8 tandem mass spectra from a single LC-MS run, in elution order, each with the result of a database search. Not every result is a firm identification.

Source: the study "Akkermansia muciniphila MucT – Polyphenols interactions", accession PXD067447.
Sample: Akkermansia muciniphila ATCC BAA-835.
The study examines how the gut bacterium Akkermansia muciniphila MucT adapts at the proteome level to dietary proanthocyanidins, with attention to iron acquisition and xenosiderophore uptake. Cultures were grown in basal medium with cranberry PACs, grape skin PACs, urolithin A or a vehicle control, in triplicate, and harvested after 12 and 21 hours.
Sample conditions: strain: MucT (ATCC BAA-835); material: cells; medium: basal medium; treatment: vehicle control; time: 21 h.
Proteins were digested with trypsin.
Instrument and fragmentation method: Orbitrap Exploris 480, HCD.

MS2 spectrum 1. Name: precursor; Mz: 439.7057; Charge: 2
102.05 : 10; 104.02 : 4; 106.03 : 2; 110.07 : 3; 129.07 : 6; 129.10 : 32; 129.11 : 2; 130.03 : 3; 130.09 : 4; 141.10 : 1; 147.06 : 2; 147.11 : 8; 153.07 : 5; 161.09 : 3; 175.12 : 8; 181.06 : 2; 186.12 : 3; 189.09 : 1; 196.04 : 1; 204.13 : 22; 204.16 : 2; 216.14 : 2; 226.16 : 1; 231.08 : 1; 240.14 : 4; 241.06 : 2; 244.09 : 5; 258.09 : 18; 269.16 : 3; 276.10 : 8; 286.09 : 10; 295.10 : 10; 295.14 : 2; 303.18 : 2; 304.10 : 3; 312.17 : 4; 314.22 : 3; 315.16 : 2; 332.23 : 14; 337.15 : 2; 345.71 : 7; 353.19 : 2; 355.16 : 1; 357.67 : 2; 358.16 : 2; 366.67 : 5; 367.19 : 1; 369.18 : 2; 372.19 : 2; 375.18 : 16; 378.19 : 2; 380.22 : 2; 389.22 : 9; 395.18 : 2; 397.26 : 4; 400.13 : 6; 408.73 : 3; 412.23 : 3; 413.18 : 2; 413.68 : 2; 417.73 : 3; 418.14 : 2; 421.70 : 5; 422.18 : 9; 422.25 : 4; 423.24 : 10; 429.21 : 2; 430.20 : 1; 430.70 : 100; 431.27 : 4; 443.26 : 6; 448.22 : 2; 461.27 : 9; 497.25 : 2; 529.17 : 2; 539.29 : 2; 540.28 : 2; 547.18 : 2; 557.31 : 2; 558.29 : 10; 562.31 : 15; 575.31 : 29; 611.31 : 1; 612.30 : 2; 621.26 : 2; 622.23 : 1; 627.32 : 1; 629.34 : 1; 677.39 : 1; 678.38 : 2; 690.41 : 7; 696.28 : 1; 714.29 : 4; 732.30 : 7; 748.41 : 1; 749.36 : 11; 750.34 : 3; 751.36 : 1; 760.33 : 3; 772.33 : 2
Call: no reliable match

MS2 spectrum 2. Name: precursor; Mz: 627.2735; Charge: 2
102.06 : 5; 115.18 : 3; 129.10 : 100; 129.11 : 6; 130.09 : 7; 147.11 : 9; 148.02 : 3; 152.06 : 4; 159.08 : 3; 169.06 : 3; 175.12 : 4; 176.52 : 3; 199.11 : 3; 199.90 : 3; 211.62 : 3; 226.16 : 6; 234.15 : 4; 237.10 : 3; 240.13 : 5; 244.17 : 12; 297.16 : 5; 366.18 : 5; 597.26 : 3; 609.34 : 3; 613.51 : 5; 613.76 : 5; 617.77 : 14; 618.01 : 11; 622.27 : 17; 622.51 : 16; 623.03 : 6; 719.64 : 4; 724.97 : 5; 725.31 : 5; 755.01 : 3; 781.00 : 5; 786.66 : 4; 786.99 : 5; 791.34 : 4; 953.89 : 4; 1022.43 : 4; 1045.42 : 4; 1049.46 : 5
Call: no peptide assigned

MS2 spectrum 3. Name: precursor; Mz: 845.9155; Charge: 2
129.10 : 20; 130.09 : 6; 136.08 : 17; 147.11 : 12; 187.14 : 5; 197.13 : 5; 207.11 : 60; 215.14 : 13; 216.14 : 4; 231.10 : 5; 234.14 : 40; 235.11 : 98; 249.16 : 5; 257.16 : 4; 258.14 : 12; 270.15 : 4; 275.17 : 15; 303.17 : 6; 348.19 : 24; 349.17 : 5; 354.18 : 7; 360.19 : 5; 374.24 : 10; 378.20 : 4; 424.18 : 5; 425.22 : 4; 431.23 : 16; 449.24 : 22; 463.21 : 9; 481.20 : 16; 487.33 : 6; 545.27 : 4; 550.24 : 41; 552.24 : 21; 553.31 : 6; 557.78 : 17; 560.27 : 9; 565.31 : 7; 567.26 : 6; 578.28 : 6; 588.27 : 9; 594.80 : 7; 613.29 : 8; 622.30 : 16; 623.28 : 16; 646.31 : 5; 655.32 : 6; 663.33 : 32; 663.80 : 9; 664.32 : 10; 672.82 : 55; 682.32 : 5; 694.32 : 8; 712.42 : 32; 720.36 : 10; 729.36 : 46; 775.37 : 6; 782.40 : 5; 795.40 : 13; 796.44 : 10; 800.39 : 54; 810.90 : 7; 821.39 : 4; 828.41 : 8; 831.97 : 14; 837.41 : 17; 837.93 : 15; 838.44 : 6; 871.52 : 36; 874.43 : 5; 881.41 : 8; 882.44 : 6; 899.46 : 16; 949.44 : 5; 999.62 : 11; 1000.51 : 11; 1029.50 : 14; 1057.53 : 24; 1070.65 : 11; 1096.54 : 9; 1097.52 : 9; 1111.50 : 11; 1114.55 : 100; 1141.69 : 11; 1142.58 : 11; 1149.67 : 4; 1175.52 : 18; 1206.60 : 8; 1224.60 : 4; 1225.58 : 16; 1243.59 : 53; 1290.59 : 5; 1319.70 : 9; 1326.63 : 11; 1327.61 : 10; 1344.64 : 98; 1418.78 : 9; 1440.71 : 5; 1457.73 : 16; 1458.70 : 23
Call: no confident match

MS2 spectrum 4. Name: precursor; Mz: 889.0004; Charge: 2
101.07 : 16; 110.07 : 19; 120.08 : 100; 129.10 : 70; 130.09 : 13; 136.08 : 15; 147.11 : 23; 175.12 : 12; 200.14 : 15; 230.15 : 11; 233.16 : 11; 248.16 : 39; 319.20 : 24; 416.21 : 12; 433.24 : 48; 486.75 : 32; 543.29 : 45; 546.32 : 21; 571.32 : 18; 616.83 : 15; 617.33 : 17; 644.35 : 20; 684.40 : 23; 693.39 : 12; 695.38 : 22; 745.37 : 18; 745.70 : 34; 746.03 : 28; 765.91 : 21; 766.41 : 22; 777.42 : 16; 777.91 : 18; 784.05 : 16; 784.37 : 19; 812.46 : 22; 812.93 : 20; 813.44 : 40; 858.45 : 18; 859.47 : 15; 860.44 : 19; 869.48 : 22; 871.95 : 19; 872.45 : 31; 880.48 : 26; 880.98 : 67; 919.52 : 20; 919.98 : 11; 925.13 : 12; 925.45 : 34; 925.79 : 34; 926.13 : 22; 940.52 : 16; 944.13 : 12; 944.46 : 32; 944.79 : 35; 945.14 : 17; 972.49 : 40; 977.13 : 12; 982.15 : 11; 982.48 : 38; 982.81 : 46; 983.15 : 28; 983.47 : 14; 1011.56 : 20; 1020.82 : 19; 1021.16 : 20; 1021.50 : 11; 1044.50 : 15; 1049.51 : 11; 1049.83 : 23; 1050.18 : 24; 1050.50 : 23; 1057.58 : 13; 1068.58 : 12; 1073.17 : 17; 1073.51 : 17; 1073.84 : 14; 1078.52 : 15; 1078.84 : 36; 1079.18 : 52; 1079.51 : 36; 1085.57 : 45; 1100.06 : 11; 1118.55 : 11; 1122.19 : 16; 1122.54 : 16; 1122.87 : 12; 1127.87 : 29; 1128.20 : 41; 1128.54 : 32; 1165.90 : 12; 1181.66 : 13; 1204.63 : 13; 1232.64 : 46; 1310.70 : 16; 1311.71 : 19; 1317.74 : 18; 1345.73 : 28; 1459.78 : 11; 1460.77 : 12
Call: unknown

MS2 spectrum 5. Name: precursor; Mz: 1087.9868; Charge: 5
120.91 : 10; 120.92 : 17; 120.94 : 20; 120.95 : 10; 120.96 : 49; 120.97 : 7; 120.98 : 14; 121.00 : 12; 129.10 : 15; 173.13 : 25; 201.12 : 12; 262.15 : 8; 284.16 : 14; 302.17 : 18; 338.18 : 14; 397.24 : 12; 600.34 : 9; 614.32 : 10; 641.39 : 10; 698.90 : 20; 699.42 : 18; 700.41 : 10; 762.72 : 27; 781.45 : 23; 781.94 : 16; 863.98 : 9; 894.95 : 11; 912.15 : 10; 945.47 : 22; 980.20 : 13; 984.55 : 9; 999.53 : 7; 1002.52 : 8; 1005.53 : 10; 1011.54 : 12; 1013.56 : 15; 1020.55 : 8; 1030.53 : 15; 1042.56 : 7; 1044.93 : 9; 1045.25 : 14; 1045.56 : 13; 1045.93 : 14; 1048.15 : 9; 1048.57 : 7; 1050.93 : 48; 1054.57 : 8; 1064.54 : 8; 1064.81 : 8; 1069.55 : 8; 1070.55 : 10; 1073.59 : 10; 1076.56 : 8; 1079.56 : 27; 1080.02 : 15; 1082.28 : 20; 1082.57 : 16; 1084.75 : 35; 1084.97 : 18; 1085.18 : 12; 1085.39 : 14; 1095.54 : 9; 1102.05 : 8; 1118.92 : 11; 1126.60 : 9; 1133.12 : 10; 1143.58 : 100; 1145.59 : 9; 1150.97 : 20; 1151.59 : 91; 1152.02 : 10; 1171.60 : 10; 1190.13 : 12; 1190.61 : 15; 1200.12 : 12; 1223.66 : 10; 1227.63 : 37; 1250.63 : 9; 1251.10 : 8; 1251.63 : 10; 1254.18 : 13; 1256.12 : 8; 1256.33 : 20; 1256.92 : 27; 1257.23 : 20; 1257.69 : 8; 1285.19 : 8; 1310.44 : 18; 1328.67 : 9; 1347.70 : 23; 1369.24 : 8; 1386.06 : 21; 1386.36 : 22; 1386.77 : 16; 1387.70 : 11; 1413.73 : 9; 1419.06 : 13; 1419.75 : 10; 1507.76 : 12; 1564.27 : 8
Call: unidentified

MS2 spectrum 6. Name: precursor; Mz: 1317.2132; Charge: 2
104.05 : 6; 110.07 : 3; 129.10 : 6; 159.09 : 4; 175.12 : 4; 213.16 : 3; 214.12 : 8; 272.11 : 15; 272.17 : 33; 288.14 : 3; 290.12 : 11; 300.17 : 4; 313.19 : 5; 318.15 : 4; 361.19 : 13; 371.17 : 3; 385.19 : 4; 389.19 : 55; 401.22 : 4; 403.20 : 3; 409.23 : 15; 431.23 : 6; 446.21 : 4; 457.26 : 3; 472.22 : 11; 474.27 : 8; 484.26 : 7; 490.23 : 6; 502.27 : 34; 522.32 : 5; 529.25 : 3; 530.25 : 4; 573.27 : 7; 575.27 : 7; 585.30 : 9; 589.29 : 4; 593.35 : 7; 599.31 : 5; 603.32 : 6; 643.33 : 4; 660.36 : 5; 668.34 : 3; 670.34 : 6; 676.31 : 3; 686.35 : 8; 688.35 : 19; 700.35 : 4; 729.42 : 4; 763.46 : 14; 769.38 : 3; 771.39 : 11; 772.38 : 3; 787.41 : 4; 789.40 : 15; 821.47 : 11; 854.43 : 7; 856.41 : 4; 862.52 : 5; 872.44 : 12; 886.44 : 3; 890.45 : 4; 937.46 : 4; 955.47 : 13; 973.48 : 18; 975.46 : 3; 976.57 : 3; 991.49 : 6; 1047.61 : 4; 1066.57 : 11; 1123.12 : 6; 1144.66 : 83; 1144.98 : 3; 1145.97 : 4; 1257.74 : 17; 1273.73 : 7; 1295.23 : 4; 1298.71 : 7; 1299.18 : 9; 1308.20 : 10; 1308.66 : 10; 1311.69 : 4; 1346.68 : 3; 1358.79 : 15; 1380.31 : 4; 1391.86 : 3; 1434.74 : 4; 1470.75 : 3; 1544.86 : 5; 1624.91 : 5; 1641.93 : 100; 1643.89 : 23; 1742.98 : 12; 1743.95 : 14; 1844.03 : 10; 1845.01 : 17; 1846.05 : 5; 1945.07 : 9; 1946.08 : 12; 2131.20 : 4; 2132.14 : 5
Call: ASMVIWTTTPWTLPANVGLALHPR with an M+1 precursor
Chance of being right: 0.90
Could also be: none
Share of listed intensity explained: 70%
Interpreted peaks:
| m/z | ion |
|---|---|
| 1641.93 | y15 |
| 1144.66 | y11 |
| 389.19 | b4 |
| 502.27 | b5 |
| 272.17 | y2 |
| 688.35 | b6 |
| 973.48 | b9-H2O |
| 1257.74 | y12 |
| 409.23 | y3 |
| 272.11 | b3-H2O |
| 789.40 | b7 |
| 1358.79 | y13 |
| 763.46 | y7 |
| 361.19 | a4 |
| 1946.08 | y18 isotope |
| 872.44 | b8-H2O |
| 1742.98 | y16 |
| 290.12 | b3 |
| 771.39 | b7-H2O |
| 821.47 | y15++ |
| 1844.03 | y17 |
| 1308.20 | parent-NH3++ |
| 1945.07 | y18 |
| 474.27 | a5 |
| 214.12 | NV internal |
| 484.26 | b5-H2O |
| 593.35 | y5 |
| 104.05 | imm. M |
| 670.34 | b6-H2O |
| 431.23 | SMVI internal |
| 991.49 | b9 |
| 490.23 | WTTT internal |
| 1544.86 | y14 |
| 862.52 | y8 |
| 1624.91 | y15-NH3 |
| 660.36 | a6 |
| 522.32 | y4 |
| 159.09 | imm. W |
| 401.22 | IWT internal |
| 300.17 | IW internal |
| 318.15 | SMV internal |
| 1047.61 | y10 |
| 175.12 | y1 |
| 890.45 | b8 |
| 1470.75 | b13-H2O |
| 976.57 | y9 |
| 288.14 | WT internal |
| 213.16 | VI internal |
| 371.17 | b4-H2O |
| 110.07 | imm. H |

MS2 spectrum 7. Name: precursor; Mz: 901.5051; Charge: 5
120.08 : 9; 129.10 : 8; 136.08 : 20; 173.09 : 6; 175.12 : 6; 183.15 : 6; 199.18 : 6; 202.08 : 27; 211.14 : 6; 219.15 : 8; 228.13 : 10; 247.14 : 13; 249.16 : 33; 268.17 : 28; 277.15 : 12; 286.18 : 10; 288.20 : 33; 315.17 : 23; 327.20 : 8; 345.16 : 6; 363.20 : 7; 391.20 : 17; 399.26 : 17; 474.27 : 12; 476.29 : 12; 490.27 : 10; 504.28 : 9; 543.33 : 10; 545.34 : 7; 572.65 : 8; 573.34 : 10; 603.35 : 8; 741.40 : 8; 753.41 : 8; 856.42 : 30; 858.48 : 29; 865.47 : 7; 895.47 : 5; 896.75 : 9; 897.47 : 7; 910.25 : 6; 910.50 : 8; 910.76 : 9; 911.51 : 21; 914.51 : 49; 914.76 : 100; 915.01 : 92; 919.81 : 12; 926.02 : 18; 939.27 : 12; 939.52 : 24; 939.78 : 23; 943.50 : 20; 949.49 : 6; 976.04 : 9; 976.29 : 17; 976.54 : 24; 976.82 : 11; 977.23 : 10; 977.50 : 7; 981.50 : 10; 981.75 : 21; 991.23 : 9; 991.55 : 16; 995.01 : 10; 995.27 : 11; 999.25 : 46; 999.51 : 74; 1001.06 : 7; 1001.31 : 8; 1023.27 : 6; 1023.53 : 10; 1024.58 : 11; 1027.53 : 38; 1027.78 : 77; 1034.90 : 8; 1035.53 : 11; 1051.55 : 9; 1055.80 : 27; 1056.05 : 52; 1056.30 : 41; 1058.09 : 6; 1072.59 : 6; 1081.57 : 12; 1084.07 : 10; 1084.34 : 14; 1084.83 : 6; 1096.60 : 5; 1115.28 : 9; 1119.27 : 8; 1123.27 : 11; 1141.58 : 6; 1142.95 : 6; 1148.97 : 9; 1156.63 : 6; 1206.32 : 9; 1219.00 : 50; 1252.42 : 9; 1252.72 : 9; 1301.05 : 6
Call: no confident match

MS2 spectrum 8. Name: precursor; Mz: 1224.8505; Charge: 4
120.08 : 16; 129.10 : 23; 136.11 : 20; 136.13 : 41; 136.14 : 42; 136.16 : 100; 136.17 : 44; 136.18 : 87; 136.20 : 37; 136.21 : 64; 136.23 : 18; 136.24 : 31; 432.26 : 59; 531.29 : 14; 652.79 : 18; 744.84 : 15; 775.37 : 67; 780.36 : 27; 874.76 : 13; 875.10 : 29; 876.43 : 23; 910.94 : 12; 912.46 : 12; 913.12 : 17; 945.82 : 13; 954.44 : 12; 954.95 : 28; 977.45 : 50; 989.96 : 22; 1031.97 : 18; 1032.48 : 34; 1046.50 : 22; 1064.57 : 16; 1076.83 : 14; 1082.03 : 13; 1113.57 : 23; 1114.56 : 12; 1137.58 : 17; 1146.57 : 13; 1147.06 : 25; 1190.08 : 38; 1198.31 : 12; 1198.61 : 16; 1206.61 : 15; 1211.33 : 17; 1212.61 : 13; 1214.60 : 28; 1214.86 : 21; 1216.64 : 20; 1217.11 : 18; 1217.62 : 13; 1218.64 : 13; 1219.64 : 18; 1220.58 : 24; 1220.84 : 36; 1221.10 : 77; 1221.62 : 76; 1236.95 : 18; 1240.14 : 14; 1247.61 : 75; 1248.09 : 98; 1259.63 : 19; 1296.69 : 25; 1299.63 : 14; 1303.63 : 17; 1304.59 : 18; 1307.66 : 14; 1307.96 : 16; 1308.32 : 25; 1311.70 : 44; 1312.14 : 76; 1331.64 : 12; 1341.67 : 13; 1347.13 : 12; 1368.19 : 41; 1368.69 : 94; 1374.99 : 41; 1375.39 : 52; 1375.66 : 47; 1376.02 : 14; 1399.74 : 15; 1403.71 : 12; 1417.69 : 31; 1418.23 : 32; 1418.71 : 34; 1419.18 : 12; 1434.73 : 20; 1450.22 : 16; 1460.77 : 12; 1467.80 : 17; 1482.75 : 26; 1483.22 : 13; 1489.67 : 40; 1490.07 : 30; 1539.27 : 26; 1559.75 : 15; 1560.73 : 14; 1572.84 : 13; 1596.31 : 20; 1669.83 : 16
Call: no peptide assigned